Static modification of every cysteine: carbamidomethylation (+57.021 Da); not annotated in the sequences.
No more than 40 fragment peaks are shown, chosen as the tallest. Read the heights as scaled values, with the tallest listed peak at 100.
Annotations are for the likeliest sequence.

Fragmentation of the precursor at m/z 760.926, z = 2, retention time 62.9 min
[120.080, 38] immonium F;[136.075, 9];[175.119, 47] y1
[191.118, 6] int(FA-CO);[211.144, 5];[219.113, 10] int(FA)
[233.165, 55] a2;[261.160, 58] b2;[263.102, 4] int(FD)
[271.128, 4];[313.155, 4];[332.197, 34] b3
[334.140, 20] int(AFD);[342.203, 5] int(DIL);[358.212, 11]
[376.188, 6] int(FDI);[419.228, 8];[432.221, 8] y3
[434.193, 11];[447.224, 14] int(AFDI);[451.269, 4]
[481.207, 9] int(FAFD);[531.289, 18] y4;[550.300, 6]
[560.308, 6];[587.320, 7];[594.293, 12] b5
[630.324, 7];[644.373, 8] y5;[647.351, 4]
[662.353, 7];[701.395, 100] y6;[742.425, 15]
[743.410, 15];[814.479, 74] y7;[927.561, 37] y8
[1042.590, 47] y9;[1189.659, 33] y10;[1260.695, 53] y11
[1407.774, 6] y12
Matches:
1. LFAFDILGLVNE[Methyl]R [90%]
Modified residues: methylation on E12 | Cleavages seen: 11 of 12 | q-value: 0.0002 | Order not fixed by the main ion series: N11-E12

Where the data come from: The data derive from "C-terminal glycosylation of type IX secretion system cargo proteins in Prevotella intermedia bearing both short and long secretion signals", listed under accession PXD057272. Sample organism: Prevotella intermedia ATCC 25611 = DSM 20706. Recorded for this sample: strain: ATCC 25611; medium: brain-heart infusion and tryptic soy broth with hemin, vitamin K and cysteine; time: 24 h growth. Protease: trypsin. Measurements were performed with Orbitrap Fusion Lumos as the instrument.